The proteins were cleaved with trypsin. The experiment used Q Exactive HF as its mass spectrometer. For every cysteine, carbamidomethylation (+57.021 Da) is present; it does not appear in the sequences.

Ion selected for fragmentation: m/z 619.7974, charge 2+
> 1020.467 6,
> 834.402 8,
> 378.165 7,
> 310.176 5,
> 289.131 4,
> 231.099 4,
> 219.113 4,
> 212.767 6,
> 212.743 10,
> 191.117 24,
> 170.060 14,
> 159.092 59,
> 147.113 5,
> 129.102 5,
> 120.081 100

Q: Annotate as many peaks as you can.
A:
120.081	F immonium
129.102	y1-18
147.113	y1
159.092	W immonium
191.117	a2
219.113	b2
231.099	int(TE)
310.176	y2
378.165	int(FTE)
834.402	y6

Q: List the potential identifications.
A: FAWFTEFYK [0.99]